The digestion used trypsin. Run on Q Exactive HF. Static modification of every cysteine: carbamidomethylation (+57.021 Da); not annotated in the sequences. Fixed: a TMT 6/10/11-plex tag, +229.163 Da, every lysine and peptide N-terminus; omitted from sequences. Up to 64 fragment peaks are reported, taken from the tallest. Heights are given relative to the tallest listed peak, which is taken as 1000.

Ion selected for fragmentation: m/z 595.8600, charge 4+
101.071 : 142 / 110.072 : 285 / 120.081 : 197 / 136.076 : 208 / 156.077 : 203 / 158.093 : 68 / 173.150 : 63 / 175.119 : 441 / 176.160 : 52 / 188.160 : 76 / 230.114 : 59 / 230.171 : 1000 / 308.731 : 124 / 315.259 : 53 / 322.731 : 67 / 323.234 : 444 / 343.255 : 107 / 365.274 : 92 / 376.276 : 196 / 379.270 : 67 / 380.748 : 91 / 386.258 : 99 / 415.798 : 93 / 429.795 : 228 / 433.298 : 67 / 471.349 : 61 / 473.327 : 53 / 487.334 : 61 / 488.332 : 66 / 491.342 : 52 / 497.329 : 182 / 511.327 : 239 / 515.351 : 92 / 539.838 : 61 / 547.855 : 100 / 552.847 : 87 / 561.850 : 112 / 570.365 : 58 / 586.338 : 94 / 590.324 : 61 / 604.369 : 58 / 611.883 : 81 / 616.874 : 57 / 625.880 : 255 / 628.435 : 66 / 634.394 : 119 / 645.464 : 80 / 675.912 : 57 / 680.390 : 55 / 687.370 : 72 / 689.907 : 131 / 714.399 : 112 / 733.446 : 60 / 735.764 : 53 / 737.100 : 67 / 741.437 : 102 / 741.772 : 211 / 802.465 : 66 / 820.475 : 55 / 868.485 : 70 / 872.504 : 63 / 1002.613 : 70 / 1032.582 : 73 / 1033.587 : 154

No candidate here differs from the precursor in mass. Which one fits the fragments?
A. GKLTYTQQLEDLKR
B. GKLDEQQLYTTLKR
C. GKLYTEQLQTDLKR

Answer A: GKLTYTQQLEDLKR. How many b and y ions does each candidate match? 14 for A, 6 for B and 9 for C.

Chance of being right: 99%
Annotation: immonium Q at 101.071, immonium Y at 136.076, y1-NH3 at 158.093, y1 at 175.119, intact tag at 230.171, b2 2+ at 322.731, y3 2+ at 323.234, b3 2+ at 379.270, y4 2+ at 380.748, b4 2+ at 429.795, b5 2+ at 511.327, y2-NH3 at 515.351, b6-H2O 2+ at 552.847, b6 2+ at 561.850, b7-H2O 2+ at 616.874, b7 2+ at 625.880, y3-NH3 at 628.435, y3 at 645.464, y9 2+ at 680.390, b8 2+ at 689.907, b10-NH3 2+ at 802.465, b11 2+ at 868.485, y5-NH3 at 872.504, y6 at 1002.613